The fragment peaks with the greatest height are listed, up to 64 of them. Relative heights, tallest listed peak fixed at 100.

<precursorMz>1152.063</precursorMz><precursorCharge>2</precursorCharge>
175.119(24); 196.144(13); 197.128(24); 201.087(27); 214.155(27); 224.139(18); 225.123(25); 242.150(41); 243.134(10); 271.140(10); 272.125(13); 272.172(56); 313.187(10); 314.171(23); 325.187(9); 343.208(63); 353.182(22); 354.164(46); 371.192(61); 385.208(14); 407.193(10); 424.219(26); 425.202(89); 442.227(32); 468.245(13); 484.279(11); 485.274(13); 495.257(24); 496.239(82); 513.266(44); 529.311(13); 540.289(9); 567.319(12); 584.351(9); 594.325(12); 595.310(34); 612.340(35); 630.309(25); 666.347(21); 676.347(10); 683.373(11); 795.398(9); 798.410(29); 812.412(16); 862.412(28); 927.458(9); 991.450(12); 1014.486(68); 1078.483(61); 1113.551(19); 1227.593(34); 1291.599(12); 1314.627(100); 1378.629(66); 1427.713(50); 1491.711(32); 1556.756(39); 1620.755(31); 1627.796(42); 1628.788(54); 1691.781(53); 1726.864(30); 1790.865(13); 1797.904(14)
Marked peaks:
- y1, 175.119
- y2, 272.172
- y3, 343.208
- y5, 529.311
- y6, 676.347
- y8, 862.412
- y9, 991.450
- y10, 1078.483
- y12, 1291.599
- y13, 1378.629
- y14, 1491.711
- y15, 1620.755
- y16, 1691.781
- y17, 1790.865
- b2, 242.150
- b3, 371.192
- b4, 442.227
- b5, 513.266
- b6, 612.340
- b7, 683.373
- b8, 812.412
- b16, 1627.796
- y8-CH4SO, 798.410
- y9-CH4SO, 927.458
- y10-CH4SO, 1014.486
- y11-CH4SO, 1113.551
- y12-CH4SO, 1227.593
- y13-CH4SO, 1314.627
- y14-CH4SO, 1427.713
- y15-CH4SO, 1556.756
- y17-CH4SO, 1726.864
- y18-CH4SO, 1797.904
- b2-H2O, 224.139
- b2-NH3, 225.123
- b3-H2O, 353.182
- b3-NH3, 354.164
- b4-H2O, 424.219
- b4-NH3, 425.202
- b5-H2O, 495.257
- b5-NH3, 496.239
- b6-H2O, 594.325
- b6-NH3, 595.310
- b7-NH3, 666.347
- b8-NH3, 795.398
- a2, 214.155
- a5, 485.274
- internal-EA, 201.087
- internal-LE, 243.134
- internal-EAA, 272.125
- internal-AAVA, 313.187
- internal-LEA, 314.171
- internal-LEAA, 385.208
- b16 M+1, 1628.788
Call: QLEAAVAEISNVSEGEM(+15.99)SVAPR
ID confidence: very high, 99%
Alternative assignments: none
Monoisotopic mass: 2302.1111 Da; Measured neutral mass: 2302.111 Da; Stretches of unproven order: Q1-L2, N11-V12, G15-E16, S18-V19

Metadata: Species listed for the study: Spodoptera frugiperda and Trichoplusia ni. Conditions of this sample: strain: Sf21; material: cells; extract: tryptic peptides, high pH reversed-phase prefractionated; method: MaxQuant Andromeda peak list, HCD FTMS. Digestion enzyme: trypsin. Multiply charged fragments may be listed at their singly charged m/z, since the data were charge-deconvoluted.